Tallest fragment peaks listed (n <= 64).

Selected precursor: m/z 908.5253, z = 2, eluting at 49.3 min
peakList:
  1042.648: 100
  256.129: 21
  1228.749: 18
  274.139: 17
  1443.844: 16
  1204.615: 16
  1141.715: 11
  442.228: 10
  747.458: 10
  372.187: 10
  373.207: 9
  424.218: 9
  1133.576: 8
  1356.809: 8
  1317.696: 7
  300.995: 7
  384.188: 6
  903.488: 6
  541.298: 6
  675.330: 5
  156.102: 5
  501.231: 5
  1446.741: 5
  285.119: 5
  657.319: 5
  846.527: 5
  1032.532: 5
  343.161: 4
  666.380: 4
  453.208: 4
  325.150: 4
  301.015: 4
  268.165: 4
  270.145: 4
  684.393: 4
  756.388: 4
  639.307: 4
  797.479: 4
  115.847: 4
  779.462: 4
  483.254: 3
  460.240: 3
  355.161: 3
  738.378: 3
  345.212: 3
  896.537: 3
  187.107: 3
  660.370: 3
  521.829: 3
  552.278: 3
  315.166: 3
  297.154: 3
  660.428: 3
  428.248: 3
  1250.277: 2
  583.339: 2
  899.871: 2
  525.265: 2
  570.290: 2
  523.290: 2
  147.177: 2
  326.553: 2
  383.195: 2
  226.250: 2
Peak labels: y5 660.428, y6 747.458, y7 846.527, y9 1042.648, y9^2 521.829, y10 1141.715, y11 1228.749, y12 1356.809, y13 1443.844, b3 274.139, b4 373.207, b5 460.240, b7 675.330, b3-H2O 256.129, b5-H2O 442.228, b6-H2O 570.290, b7-H2O 657.319, b8-H2O 756.388, a4 345.212, internal SV 187.107, internal VSQ-H2O 297.154, internal VSQ 315.166, internal PVVSK[+72.0211]T 684.393
Candidate peptides: {"SSVVSQSVPVVSK[+72.0211]TIVK": 0.65, "SSVVSQSVPVVSKTIVK[+72.0211]": 0.25}
These differ only in where the modification sits.
Measured neutral mass: 1815.036 Da

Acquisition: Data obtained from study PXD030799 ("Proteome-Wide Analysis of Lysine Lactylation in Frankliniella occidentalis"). The sample originates from Frankliniella sp. BIOUG14947-G11. Whole thrips ground in liquid nitrogen, urea lysis, TCA precipitation, trypsin digestion, anti-L-lactyllysine antibody immunoaffinity enrichment; nanoLC reversed-phase C18, 60 min gradient, Orbitrap data-dependent MS/MS (HCD). Recorded for this sample: material: whole insect; extract: anti-lactyllysine immunoaffinity enrichment. The digestion used trypsin. Instrument: Q Exactive HF, HCD.